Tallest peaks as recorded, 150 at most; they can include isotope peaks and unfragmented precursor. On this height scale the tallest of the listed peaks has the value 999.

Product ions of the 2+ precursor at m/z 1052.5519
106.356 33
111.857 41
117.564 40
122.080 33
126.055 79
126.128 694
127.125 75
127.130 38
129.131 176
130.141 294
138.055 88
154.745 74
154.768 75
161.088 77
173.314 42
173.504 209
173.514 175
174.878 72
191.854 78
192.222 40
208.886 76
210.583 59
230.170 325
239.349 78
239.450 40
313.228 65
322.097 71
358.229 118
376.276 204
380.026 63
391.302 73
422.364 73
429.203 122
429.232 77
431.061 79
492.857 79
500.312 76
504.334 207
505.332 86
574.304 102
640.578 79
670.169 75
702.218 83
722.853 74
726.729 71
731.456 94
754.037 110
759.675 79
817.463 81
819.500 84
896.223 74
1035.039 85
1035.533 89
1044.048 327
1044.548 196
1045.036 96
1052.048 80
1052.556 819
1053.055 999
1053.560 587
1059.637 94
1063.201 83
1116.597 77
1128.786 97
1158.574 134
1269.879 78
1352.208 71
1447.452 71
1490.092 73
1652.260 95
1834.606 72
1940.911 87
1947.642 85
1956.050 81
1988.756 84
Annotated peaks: 376.276: y1, 504.334: y2, 731.456: y4, 1059.637: y7, 358.229: b1, 574.304: b3, 1044.048: prec-NH3^2, 1052.556: prec^2, 230.170: whole tag, 126.128: reporter, 127.125: reporter, 127.130: reporter, 129.131: reporter, 130.141: reporter, 1044.548: prec-NH3^2 iso1, 1053.055: prec^2 iso1, 1053.560: prec^2 iso2
Candidates:
  (+229.16)-QSEENNNLQSQVQK(+229.16) [99%]
Molecular formula: C81[13C]8H148N24[15N]2O32
Calculated monoisotopic mass: 2103.0962 Da
Mass error: -3.3 ppm
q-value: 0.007
Protein match: Retrotransposon-derived protein PEG10 (PEG10, Q86TG7)
Residues: 23-36
Protein's organism: Homo sapiens
Neutral mass: 2103.089 Da
Order not shown by the fragments: S2-E3, E4-N7, L8-S10, Q11-V12

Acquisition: Organism(s): Homo sapiens. Digestion: trypsin. Fragment spectra were generated by HCD and measured on LTQ Orbitrap.